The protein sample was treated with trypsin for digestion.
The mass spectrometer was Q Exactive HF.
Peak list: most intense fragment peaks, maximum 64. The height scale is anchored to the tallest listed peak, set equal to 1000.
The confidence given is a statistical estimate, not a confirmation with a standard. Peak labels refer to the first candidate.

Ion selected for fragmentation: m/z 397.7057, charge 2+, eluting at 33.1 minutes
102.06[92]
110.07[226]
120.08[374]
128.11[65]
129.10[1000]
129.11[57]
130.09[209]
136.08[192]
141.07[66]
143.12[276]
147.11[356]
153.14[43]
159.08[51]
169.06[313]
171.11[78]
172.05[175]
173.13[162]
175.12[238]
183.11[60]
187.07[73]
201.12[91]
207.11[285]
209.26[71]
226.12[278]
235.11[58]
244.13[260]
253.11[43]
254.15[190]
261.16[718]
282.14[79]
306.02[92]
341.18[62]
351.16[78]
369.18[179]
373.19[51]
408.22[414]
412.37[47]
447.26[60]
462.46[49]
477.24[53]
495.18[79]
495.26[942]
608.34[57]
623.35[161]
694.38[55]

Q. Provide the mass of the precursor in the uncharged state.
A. Applying (m/z − 1.00728) × 2 yields 793.397 Da.

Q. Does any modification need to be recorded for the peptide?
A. No, none.

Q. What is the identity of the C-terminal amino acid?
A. Lysine, K.

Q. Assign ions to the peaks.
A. 147.11 = y1 +K, 261.16 = y2 +N, 408.22 = y3 +F, 495.26 = y4 +S, 608.34 = y5 +L, 187.07 = b2 +EG, 129.10 = y1-H2O, 130.09 = y1-NH3, 244.13 = y2-NH3, 477.24 = y4-H2O, 169.06 = b2-H2O, 282.14 = b3-H2O, 369.18 = b4-H2O, 102.06 = a1, 159.08 = a2, 143.12 = int GL-CO, 171.11 = int GL, 173.13 = int LS-CO, 183.11 = int LS-H2O, 201.12 = int LS, 207.11 = int SF-CO, 235.11 = int SF, 120.08 = immonium F

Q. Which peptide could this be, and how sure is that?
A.
  EGLSFNK [confident, 99%]

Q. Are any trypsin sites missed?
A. None.

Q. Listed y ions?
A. y1, y2, y3, y4 and y5.

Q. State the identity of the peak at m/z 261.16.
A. The identity of the m/z 261.16 peak is y2: the last 2 residues (NK), charge 1+.